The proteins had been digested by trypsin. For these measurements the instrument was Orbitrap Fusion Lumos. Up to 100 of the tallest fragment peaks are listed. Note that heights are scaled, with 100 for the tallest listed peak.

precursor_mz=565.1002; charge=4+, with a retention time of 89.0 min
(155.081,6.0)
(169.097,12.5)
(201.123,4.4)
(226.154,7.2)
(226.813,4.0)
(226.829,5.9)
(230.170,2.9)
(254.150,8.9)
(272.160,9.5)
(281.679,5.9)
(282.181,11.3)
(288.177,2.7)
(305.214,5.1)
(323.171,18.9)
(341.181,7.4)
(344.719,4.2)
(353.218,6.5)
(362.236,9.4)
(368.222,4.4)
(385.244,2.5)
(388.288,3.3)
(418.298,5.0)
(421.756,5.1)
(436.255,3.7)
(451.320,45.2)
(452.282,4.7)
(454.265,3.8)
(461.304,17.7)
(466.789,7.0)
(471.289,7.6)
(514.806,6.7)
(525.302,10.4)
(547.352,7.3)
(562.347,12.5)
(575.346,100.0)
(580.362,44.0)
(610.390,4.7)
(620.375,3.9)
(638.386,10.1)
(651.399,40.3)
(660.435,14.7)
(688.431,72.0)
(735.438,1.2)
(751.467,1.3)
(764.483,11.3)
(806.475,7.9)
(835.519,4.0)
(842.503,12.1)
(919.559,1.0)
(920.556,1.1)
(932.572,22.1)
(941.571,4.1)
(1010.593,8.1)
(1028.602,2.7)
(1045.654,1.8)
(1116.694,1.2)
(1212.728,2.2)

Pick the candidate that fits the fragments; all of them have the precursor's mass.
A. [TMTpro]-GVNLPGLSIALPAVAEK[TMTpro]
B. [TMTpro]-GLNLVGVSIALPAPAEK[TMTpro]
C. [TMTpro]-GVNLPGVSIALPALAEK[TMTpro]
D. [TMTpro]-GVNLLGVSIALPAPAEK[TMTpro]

Choose C, [TMTpro]-GVNLPGVSIALPALAEK[TMTpro].

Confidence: 0.99
What each peak is: 451.320 (y1); 580.362 (y2); 651.399 (y3); 764.483 (y4); 835.519 (y5); 932.572 (y6); 466.789 (y6++); 1045.654 (y7); 1116.694 (y8); 362.236 (b1); 461.304 (b2); 575.346 (b3); 688.431 (b4); 842.503 (b6); 941.571 (b7); 1028.602 (b8); 1212.728 (b10); 562.347 (y2-H2O); 281.679 (y2-H2O++); 1010.593 (b8-H2O); 547.352 (a3); 660.435 (a4); 155.081 (int PG); 169.097 (int PA); 201.123 (int SI); 254.150 (int PGV); 272.160 (int SIA); 282.181 (int ALP); 341.181 (int PGVS); 353.218 (int ALPA); 385.244 (int SIAL); 454.265 (int PGVSI); 525.302 (int PGVSIA); 305.214 (cleaved tag)